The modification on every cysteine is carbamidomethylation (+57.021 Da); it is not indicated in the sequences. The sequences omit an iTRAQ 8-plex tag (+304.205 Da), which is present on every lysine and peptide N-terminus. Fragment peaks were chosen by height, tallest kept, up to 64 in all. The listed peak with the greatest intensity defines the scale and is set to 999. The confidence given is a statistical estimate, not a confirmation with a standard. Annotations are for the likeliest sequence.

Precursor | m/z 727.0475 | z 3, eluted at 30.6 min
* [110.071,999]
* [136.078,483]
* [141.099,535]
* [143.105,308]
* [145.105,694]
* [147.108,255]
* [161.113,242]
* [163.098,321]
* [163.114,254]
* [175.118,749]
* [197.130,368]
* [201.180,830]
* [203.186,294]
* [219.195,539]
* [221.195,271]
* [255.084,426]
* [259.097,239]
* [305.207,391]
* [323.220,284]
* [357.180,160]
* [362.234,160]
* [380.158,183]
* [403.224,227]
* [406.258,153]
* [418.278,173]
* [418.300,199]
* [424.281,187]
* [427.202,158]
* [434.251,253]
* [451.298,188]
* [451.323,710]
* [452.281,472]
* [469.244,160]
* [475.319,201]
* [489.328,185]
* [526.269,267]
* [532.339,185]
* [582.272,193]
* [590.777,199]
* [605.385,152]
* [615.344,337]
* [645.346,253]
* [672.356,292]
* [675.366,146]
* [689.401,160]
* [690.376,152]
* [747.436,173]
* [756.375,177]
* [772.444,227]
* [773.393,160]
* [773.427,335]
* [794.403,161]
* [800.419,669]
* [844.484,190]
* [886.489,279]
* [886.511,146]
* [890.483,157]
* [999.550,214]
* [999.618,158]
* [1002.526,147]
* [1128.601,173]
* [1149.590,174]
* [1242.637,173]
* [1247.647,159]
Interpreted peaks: 175.118 y1 | 403.224 y3 | 645.346 y5 | 773.427 y6 | 886.489 y7 | 690.376 y11^2+ | 452.281 b1 | 615.344 b2 | 672.356 b3 | 800.419 b4 | 469.244 b5^2+ | 526.269 b6^2+ | 590.777 b7^2+ | 756.375 y6-NH3 | 582.272 b7-NH3^2+ | 424.281 a1 | 110.071 immonium H | 136.078 immonium Y
Possible peptides:
* FYGQHNELLQIELDR (prob. 99%)
PTMs: only the fixed ones | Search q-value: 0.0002 | Neutral mass: 2178.121 Da | Stretches of unproven order: I11-E12, L13-D14

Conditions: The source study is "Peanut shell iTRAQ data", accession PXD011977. Source organism: Arachis hypogaea. Experimental condition: run type: fraction series; material: shell; extract: high-pH reversed-phase peptide fraction; itraq channels: mixed treatment conditions. The digesting enzyme was trypsin. The measurements were made on TripleTOF 5600.